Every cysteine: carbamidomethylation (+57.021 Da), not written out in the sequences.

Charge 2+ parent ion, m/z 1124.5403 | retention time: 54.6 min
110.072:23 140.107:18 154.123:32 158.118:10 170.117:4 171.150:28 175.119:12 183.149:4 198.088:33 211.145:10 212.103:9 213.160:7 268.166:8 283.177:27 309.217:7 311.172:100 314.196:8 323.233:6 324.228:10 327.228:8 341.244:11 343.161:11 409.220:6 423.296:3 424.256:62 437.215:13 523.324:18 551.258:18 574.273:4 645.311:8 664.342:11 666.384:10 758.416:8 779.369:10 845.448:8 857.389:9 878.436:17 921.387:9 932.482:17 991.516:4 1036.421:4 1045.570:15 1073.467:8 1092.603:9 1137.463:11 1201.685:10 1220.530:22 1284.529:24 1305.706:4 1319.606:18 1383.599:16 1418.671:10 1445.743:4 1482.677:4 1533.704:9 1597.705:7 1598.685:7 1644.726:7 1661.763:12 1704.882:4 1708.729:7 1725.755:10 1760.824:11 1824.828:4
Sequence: [Carbamyl]-GPLLVQDVVFTDEM[Oxidation]AHFDR (0.90)
Modified residues: carbamylation on the N-terminus and oxidation on M14 | Calculated monoisotopic mass: 2247.0630 Da | Error: +1.3 ppm | Share of listed intensity explained: 64% | Bond coverage: 15 of 18 | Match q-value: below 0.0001
Identified fragments:
  175.119 y(1)
  437.215 y(3)
  574.273 y(4)
  645.311 y(5)
  921.387 y(7)
  1036.421 y(8)
  1137.463 y(9)
  1284.529 y(10)
  1383.599 y(11)
  1482.677 y(12)
  1597.705 y(13)
  1725.755 y(14)
  1824.828 y(15)
  198.088 b(2)
  311.172 b(3)
  424.256 b(4)
  523.324 b(5)
  857.389 y(7)-CH4SO
  1073.467 y(9)-CH4SO
  1220.530 y(10)-CH4SO
  1319.606 y(11)-CH4SO
  1418.671 y(12)-CH4SO
  1533.704 y(13)-CH4SO
  1661.763 y(14)-CH4SO
  1708.729 y(14)-NH3
  1760.824 y(15)-CH4SO
  283.177 a(3)
  183.149 int(PL-CO)
  211.145 int(PL)
  213.160 int(LV)
  324.228 int(PLL)
  343.161 int(VQD)
  423.296 int(PLLV)
  666.384 int(PLLVQD)
  110.072 H immonium

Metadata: Species: Mus musculus. Experimental condition: strain: NIH3T3; material: cell lysate; extract: biotinylated 20(S)-hydroxycholesterol probe pulldown. For digestion, trypsin was used. The peptide ions were fragmented by HCD.